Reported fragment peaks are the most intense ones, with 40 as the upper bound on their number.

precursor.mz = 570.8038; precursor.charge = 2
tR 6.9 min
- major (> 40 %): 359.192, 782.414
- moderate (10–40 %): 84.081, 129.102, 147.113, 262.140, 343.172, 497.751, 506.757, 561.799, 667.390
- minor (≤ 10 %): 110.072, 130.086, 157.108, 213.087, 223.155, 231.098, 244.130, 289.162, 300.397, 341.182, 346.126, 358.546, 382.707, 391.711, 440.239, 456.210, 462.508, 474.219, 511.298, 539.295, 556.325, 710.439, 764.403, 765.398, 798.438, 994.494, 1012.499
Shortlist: {"RGEPVKDPDK": "firm"}
PTMs: none
Bond coverage: 6 of 9
Measured neutral mass: 1139.593 Da
Ion assignments: {"y1": 147.113, "y2": 262.140, "y3": 359.192, "y4": 474.219, "y7": 798.438, "b3": 343.172, "b5": 539.295, "b6": 667.390, "b7": 782.414, "b7^2": 391.711, "b8^2": 440.239, "b9": 994.494, "b9^2": 497.751, "y1-H2O": 129.102, "y1-NH3": 130.086, "y2-H2O": 244.130, "y3-H2O": 341.182, "y4-H2O": 456.210, "b7-H2O": 764.403, "b7-H2O^2": 382.707, "a5": 511.298, "prec-H2O^2": 561.799, "int(DP)": 213.087, "Imm-K-NH3": 84.081}

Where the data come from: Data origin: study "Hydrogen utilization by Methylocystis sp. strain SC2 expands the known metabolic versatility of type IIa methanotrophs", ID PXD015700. Sample: Methylocystis hydrogenophila. Experimental condition: strain: SC2; material: cells. Protease for the digest: trypsin. Which instrument? Q Exactive.